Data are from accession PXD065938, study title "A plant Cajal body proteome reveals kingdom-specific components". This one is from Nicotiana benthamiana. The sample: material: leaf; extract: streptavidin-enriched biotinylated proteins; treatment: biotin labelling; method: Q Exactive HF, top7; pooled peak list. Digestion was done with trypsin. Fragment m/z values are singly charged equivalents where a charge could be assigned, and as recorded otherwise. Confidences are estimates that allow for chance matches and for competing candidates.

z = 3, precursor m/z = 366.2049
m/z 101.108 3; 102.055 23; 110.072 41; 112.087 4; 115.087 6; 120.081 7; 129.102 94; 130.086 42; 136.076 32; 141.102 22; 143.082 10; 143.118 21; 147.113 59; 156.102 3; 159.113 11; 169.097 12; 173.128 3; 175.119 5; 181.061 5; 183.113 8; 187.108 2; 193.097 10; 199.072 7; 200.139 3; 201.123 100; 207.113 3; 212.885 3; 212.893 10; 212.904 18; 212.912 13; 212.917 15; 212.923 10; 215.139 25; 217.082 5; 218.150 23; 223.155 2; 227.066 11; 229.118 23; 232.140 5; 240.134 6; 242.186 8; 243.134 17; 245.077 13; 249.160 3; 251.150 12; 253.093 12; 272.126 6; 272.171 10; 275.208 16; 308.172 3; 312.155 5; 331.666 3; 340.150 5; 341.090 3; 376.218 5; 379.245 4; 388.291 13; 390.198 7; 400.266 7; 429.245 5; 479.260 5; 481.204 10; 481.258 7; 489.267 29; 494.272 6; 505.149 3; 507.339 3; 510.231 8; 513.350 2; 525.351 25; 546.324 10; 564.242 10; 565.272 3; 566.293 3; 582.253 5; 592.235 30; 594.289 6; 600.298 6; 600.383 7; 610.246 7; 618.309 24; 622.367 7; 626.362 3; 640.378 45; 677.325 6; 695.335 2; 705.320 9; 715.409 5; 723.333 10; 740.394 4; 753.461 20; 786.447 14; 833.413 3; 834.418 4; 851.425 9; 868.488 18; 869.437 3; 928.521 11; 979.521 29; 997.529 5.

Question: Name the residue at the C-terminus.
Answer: Lysine, written K.

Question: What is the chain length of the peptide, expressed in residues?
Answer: It contains 9 residues.

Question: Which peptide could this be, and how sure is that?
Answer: VEDIDHLKK
Reliability: 99%

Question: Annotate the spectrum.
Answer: imm K = 101.11; imm E = 102.06; imm H = 110.07; y1-H2O = 129.10; y1-NH3 = 130.09; y1 = 147.11; a2 = 201.12; b2 = 229.12; y2 = 275.21; HLK internal = 379.25; y3 = 388.29; IDHL internal = 479.26; DIDH internal = 481.20; DHLK internal = 494.27; y4-H2O = 507.34; y4 = 525.35; y5-H2O = 622.37; y5 = 640.38; y6 = 753.46; y7 = 868.49; y8-H2O = 979.52; y8 = 997.53

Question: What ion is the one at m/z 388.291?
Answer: m/z 388.291 corresponds to y3, i.e. the last 3 residues (LKK), charge 1+.